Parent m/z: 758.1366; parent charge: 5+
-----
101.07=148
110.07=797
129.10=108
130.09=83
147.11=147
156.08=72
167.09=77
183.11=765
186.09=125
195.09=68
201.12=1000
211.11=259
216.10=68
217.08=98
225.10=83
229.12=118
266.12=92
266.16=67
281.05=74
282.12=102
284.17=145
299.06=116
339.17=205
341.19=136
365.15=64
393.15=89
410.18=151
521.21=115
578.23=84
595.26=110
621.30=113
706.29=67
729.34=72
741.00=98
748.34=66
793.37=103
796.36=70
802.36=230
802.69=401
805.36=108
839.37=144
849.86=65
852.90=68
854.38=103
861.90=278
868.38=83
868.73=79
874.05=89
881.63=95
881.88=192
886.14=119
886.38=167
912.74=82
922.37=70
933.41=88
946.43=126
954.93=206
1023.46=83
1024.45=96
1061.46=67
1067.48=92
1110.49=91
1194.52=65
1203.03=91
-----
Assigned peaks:
ion	m/z
imm. Q	101.07
imm. H	110.07
y1-H2O	129.10
y1-NH3	130.09
y1	147.11
internal GH-CO	167.09
internal QG	186.09
internal GH	195.09
a2	201.12
b2-H2O	211.11
internal SQ	216.10
internal TD	217.08
internal SH	225.10
b2	229.12
internal HQ	266.12
y2-H2O	266.16
internal GSH	282.12
y2	284.17
b3-H2O	339.17
y3	341.19
internal QGSH	410.18
y11++	621.30
y13++	729.34
b7-H2O	748.34
y14++	793.37
y21+++	802.36
y21+++ isotope	802.69
b8-H2O	805.36
y15-H2O++	852.90
y15++	861.90
y23+++	874.05
b9-H2O	933.41
y16-NH3++	946.43
y16++	954.93
y17++	1023.46
y10-H2O	1067.48
y19++	1110.49
y21-NH3++	1194.52
y21++	1203.03
Top candidate: EVQGSHQGQTDSQGQSSHWHQTDRQ[Deamidated]GQSSQQGHK
Confidence: unlikely
Competing matches: EVQGSHQGQTDSQGQSSHWHQTDRQGQSSQQ[Deamidated]GHK - unlikely; EVQGSHQGQTDSQGQSSHWHQTDRQGQSSQ[Deamidated]QGHK - unlikely; EVQGSHQGQTDSQGQSSHWHQTDRQGQ[Deamidated]SSQQGHK - unlikely
Protein match: Repetin (Rptn, P97347); Position in protein: 613-646; Species: Mus musculus; Precursor neutral mass: 3785.647 Da

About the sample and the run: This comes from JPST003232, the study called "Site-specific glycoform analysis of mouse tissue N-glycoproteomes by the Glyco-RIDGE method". The sample was sourced from Mus musculus. Sample details: material: stomach. Protease for the digest: trypsin. Acquired on LTQ Orbitrap Velos.